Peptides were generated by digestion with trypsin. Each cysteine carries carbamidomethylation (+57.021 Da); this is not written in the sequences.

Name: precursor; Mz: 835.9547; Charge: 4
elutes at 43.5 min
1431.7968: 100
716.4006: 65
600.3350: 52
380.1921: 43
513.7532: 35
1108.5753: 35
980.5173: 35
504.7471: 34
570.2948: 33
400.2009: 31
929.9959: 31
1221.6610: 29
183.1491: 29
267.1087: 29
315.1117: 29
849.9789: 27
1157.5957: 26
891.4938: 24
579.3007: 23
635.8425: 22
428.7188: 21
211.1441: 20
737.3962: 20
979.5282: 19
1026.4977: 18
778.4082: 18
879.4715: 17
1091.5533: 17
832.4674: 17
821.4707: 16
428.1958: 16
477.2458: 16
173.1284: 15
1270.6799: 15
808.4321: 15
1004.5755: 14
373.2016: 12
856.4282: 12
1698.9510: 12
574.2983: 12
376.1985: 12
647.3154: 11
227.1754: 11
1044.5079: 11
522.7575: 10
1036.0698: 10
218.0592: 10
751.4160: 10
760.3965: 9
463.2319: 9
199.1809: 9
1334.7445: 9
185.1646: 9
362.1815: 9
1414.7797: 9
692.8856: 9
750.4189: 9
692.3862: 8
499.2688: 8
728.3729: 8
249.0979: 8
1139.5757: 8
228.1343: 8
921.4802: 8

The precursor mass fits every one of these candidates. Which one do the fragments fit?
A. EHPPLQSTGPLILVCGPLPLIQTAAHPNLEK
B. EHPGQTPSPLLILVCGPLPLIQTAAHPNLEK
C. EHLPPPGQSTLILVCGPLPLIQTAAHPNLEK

Answer: C, EHLPPPGQSTLILVCGPLPLIQTAAHPNLEK.

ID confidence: firm, 99%
Peak annotations:
- int(LP-CO), 183.1491
- int(LI-CO), 199.1809
- int(LP), 211.1441
- int(CG), 218.0592
- int(LI), 227.1754
- int(NL), 228.1343
- b2-H2O, 249.0979
- b2, 267.1087
- int(CGP), 315.1117
- b3-H2O, 362.1815
- b3, 380.1921
- int(CGPL), 428.1958
- b8 2+, 428.7188
- b9-H2O 2+, 463.2319
- b4, 477.2458
- b10-H2O 2+, 513.7532
- b10 2+, 522.7575
- b11-H2O 2+, 570.2948
- b5, 574.2983
- b11 2+, 579.3007
- y5, 600.3350
- b12 2+, 635.8425
- b13 2+, 692.3862
- b13 2+ isotope, 692.8856
- y13 2+, 716.4006
- b7, 728.3729
- y6, 737.3962
- y7, 808.4321
- y15 2+, 821.4707
- y16 2+, 849.9789
- b8, 856.4282
- y8, 879.4715
- y17-NH3 2+, 921.4802
- y17 2+, 929.9959
- y18 2+, 979.5282
- y9, 980.5173
- b10-H2O, 1026.4977
- y19 2+, 1036.0698
- b10, 1044.5079
- y10-NH3, 1091.5533
- y10, 1108.5753
- b11-H2O, 1139.5757
- b11, 1157.5957
- y11, 1221.6610
- b12, 1270.6799
- y12, 1334.7445
- y13-NH3, 1414.7797
- y13, 1431.7968
- y16, 1698.9510